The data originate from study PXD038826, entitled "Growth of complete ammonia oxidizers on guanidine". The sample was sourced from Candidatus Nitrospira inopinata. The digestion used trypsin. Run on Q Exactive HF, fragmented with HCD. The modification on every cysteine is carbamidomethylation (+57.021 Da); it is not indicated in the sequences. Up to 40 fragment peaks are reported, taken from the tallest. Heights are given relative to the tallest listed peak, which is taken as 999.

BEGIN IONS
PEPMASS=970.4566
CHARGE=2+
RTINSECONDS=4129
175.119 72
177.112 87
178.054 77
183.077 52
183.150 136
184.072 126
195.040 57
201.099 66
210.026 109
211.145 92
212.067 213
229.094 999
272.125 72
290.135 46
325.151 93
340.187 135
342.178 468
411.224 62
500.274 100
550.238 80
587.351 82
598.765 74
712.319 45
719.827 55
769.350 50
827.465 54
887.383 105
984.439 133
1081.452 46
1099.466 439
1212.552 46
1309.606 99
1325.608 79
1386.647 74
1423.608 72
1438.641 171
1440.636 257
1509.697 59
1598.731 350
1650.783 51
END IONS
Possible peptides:
1. NNLPDGENRVTDDPIEAA | 90%
PTMs: none; Molecular formula: C79H126N24O33; Monoisotopic mass: 1938.8919 Da; Precursor error: +3.5 ppm; Explained intensity: 63%; Source protein: Urea ABC transporter, urea binding protein UrtA (urtA, A0A0S4KYR4); Residues: 340-357; Species: Candidatus Nitrospira; Precursor neutral mass: 1938.899 Da; Stretches of unproven order: P4-D5, G6-D12, E16-A18
Peaks accounted for: 183.150 (LP-CO internal), 201.099 (a2), 211.145 (LP internal), 212.067 (b2-NH3), 229.094 (b2), 272.125 (y3-H2O), 290.135 (y3), 325.151 (b3-NH3), 340.187 (PIE internal), 342.178 (b3), 411.224 (PIEA internal), 500.274 (y5), 712.319 (y7-H2O), 769.350 (b14²⁺), 1325.608 (b12), 1386.647 (y13), 1423.608 (b13-NH3), 1440.636 (b13), 1598.731 (y15), 1650.783 (b15)